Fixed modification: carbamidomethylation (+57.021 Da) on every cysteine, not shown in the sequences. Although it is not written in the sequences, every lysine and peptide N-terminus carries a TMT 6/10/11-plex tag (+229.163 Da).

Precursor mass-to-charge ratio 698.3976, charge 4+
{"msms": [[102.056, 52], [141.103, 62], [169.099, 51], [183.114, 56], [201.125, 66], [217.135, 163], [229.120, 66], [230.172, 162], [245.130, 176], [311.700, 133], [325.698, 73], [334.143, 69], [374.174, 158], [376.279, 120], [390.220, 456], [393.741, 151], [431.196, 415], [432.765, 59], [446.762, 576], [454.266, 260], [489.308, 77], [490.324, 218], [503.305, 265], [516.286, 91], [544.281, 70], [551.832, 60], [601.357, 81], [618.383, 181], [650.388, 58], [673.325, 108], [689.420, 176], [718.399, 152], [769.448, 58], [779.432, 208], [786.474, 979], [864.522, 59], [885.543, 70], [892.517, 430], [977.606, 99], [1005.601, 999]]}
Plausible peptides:
1. SHPVELIPFEGIEVEVPAQNK - 0.99
Chemical formula: C122[13C]8H206N28[15N]2O37; Monoisotopic mass: 2789.5369 Da; Precursor error: +8.7 ppm; Bonds covered: 13 of 20; Observed mass: 2789.561 Da; Order not shown by the fragments: S1-H2, P3-V4, F9-G11, I12-E15
Peaks accounted for: 102.056 [immonium E], 141.103 [int(PA-CO)], 169.099 [int(PA)], 201.125 [int(VE-CO)], 217.135 [int(PF-CO)], 229.120 [int(VE)], 230.172 [cleaved tag], 245.130 [int(PF)], 325.698 [b4++], 334.143 [int(FEG)], 374.174 [int(PFE)], 376.279 [y1+], 390.220 [b5++], 393.741 [y5++], 431.196 [int(PFEG)], 446.762 [b6++], 454.266 [b2+], 490.324 [y2+], 503.305 [b7++], 544.281 [int(PFEGI)], 551.832 [b8++], 601.357 [y3-NH3+], 618.383 [y3+], 650.388 [b4+], 673.325 [int(PFEGIE)], 689.420 [y4+], 718.399 [b11++], 769.448 [y5-NH3+], 779.432 [b5+], 786.474 [y5+], 864.522 [a6+], 885.543 [y6+], 892.517 [b6+], 977.606 [a7+], 1005.601 [b7+]

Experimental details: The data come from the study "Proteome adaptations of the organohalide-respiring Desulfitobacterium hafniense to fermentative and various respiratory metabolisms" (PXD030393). Sample source (organism): Desulfitobacterium hafniense DCB-2. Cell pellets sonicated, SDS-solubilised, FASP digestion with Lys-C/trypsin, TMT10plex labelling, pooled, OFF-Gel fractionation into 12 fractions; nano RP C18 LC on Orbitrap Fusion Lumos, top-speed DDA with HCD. The sample: strain: DCB-2; material: cells; extract: OFF-Gel peptide fraction; fraction: 01. Enzyme: trypsin. The peptide ions were fragmented by HCD; the mass spectrometer was Orbitrap Fusion Lumos.